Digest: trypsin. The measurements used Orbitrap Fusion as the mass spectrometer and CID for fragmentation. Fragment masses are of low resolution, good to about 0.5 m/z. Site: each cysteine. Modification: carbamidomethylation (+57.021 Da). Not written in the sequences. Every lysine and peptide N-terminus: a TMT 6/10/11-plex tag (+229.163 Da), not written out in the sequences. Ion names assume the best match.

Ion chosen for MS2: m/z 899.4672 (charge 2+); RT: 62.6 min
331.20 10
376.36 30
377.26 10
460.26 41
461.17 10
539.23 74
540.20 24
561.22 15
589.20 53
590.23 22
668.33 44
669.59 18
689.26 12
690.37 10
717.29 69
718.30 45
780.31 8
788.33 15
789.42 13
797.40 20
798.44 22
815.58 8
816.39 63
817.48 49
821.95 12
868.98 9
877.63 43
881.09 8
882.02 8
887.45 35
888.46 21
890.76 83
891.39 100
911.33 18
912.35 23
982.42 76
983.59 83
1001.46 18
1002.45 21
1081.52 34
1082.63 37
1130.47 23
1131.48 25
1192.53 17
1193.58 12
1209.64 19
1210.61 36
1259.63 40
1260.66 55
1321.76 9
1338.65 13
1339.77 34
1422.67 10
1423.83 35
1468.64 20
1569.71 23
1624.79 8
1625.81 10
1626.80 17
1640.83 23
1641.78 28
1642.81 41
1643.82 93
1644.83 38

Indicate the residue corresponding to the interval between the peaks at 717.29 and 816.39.
The difference is 99.10, which corresponds to valine (V), residue mass 99.07.

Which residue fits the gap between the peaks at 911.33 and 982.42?
They sit 71.09 apart, and that matches alanine (A) (residue mass 71.04).

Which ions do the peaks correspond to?
m/z 376.36: y1 +K
m/z 539.23: y2 +Y
m/z 668.33: y3 +E
m/z 797.40: y4 +E
m/z 911.33: y5 +N
m/z 982.42: y6 +A
m/z 1081.52: y7 +V
m/z 1209.64: y8 +Q
m/z 1338.65: y9 +E
m/z 331.20: b1 +T
m/z 460.26: b2 +E
m/z 589.20: b3 +E
m/z 717.29: b4 +Q
m/z 816.39: b5 +V
m/z 887.45: b6 +A
m/z 1001.46: b7 +N
m/z 1130.47: b8 +E
m/z 1259.63: b9 +E
m/z 1422.67: b10 +Y
m/z 780.31: y4-NH3
m/z 1192.53: y8-NH3
m/z 798.44: b5-H2O
m/z 561.22: a3
m/z 689.26: a4
m/z 890.76: p-H2O^2
m/z 891.39: p-NH3^2
m/z 377.26: y1 M+1
m/z 461.17: b2 M+1
m/z 540.20: y2 M+1
m/z 590.23: b3 M+1
m/z 888.46: b6 M+1
m/z 1193.58: y8-NH3 M+1

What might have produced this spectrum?
TEEQVANEEYK
Match probability: 0.99

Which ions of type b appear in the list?
b1, b2, b3, b4, b5, b6, b7, b8, b9 and b10.